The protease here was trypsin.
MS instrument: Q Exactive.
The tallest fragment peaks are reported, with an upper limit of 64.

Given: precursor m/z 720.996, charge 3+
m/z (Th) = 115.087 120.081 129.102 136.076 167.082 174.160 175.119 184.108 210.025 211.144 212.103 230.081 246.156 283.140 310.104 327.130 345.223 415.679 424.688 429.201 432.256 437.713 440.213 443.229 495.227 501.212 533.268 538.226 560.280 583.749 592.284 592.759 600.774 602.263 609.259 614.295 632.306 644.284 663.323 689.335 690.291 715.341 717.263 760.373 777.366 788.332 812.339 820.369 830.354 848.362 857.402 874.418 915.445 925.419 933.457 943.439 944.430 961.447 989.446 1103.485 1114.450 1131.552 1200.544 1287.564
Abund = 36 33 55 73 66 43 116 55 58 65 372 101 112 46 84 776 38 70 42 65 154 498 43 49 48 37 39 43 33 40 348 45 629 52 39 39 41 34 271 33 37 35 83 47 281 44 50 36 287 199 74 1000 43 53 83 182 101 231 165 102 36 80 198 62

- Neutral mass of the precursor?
  2159.966 Da, found by subtracting 1.00728 from the m/z and multiplying the difference by 3.

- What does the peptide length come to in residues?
  Residue count: 20.

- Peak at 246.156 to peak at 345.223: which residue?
  The spacing comes out at 99.067. That corresponds to valine (V), residue mass 99.068.

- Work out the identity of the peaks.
  175.12 y1+ +R
246.16 y2+ +A
345.22 y3+ +V
432.26 y4+ +S
592.28 y5+ +C[Carbamidomethyl]
663.32 y6+ +A
777.37 y7+ +N
874.42 y8+ +P
437.71 y8++
989.45 y9+ +D
495.23 y9++
1103.49 y10+ +N
1200.54 y11+ +P
600.77 y11++
211.14 b2+ +LP
443.23 b4+ +MT
690.29 b6+ +SC[Carbamidomethyl]
848.36 b8+ +GT
961.45 b9+ +L
1287.56 b12+ +PND
429.20 y8-NH3++
830.35 b8-H2O+
943.44 b9-H2O+
820.37 a8+
933.46 a9+
184.11 internal PN-CO
212.10 internal PN
283.14 internal PNA
327.13 internal PND
440.21 internal LPND
538.23 internal PNDPN
609.26 internal PNDPNA

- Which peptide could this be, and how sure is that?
  LPMTSC[Carbamidomethyl]GTLPNDPNAC[Carbamidomethyl]SVAR
P(correct): 99%
Other contenders: n/a